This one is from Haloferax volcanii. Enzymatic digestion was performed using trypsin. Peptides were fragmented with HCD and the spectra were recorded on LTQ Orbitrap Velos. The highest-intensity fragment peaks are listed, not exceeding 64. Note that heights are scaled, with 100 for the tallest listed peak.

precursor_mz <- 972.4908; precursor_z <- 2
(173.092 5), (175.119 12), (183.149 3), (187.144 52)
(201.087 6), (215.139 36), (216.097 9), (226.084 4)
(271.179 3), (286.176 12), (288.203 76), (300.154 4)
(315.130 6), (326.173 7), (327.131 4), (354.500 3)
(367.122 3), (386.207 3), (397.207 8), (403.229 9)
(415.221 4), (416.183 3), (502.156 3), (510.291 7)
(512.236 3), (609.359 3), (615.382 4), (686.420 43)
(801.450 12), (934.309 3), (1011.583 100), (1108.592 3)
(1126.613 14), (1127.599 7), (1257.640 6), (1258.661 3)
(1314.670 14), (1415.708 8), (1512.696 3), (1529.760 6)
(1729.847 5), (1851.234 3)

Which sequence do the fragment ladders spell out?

The precursor ion (m/z 972.4908, charge 2+) has a neutral mass of 1942.967 Da.

Here is the y series, read from the C-terminus and starting from water plus a proton (19.018):
y1 175.119: +156.101 = R
y2 288.203: +113.084 = L/I
y3 403.229: +115.026 = D
y5 615.382: +212.153 = possibly L/I + V (order not shown)
y6 686.420: +71.038 = A
y7 801.450: +115.030 = D
y9 1011.583: +210.133 = possibly L/I + P (order not shown)
y10 1126.613: +115.030 = D
y11 1257.640: +131.027 = M
y12 1314.670: +57.030 = G
y13 1415.708: +101.038 = T
y14 1529.760: +114.052 = N
y16 1729.847: +200.087 = possibly A + E (order not shown)
Gap from the last y ion to MH+: 214.13 = possibly L/I + T (order not shown)

From the N-terminus, the b series, with one proton (1.007) as its origin:
b2 215.139: +214.132 = possibly L/I + T (order not shown)
b3 286.176: +71.037 = A
b4 415.221: +129.045 = E

Combined: [gap 214.132]AENTGMD[gap 210.133]DA[gap 212.153]DLR. These steps give only the mass of each gap. Any L could be I.

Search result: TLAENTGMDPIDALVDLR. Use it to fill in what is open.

TL weighs 214.132, for the gap of 214.132.
PI weighs 210.137, for the gap of 210.133.
LV weighs 212.152, for the gap of 212.153.
Its calculated mass is 1942.967 Da, and the precursor gives 1942.967.

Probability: 0.99
Peak identities: y9 at 1011.583, y2 at 288.203, a2 at 187.144, y6 at 686.420, b2 at 215.139, y12 at 1314.670, y10 at 1126.613, y7 at 801.450, b3 at 286.176, y1 at 175.119, int(NT) at 216.097, y3 at 403.229, y13 at 1415.708, b4-H2O at 397.207, int(PIDAL) at 510.291, int(DPI) at 326.173, int(AEN) at 315.130, int(AE) at 201.087, y11 at 1257.640, y14 at 1529.760, int(AE-CO) at 173.092, y16 at 1729.847, y5 at 615.382, int(IDA) at 300.154, b4 at 415.221, b5-NH3 at 512.236, y10-H2O at 1108.592, int(PIDALV) at 609.359, y3-NH3 at 386.207, y2-NH3 at 271.179